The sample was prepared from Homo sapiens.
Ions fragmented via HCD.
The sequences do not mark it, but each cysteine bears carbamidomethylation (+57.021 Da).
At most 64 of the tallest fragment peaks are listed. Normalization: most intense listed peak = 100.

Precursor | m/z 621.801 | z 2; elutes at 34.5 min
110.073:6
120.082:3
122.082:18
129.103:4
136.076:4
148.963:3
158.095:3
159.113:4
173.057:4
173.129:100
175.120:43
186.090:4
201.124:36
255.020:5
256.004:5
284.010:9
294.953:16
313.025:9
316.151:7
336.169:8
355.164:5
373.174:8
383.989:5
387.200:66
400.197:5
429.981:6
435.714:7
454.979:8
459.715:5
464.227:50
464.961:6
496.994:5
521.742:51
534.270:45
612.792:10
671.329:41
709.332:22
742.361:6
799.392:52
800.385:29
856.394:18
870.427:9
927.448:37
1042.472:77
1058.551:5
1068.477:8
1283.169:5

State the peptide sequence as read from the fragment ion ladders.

The neutral mass is 1241.587 Da for the 2+ precursor at m/z 621.801.

y series, C-terminal residue first, counted from water plus a proton (19.018):
y1 175.120: +156.102 = R
y3 387.200: +212.080 = possibly D + P
y4 534.270: +147.070 = F
y5 671.329: +137.059 = H
y6 742.361: +71.032 = A
y7 799.392: +57.031 = G
y8 870.427: +71.035 = A
y9 927.448: +57.021 = G
y10 1042.472: +115.024 = D
The gap from the last y ion to the whole peptide (MH+) is 200.12, which corresponds to possibly L/I + S, or T + V

b series from the N-terminal end, starting value H+ (1.007):
b2 201.124: +200.117 = possibly L/I + S, or T + V
b3 316.151: +115.027 = D
b4 373.174: +57.023 = G
b? 709.332: +336.158 = a stretch that the mass alone does not identify
b? 856.394: +147.062 = F
b? 1068.477: +212.083 = possibly D + P
The last b ion falls 156.11 short of MH+ minus water, which corresponds to R

From these steps alone: [gap 200.117]DGAGAHF[gap 212.083]R.

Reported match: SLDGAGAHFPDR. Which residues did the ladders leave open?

SL weighs 200.116, for the gap of 200.117.
PD weighs 212.080, for the gap of 212.083.
Whole peptide: calculated 1241.579 Da, measured 1241.587.

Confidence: firm
Ion assignments: 110.073 H immonium, 120.082 F immonium, 158.095 y1-NH3, 173.057 internal-DG, 173.129 a2, 175.120 y1, 186.090 internal-GAG, 201.124 b2, 316.151 b3, 355.164 b8++, 373.174 b4, 387.200 y3, 400.197 y7++, 435.714 y8++, 464.227 y9++, 521.742 y10++, 534.270 y4, 612.792 p-H2O++, 671.329 y5, 709.332 b8, 742.361 y6, 799.392 y7, 856.394 b9, 870.427 y8, 927.448 y9, 1042.472 y10, 1068.477 b11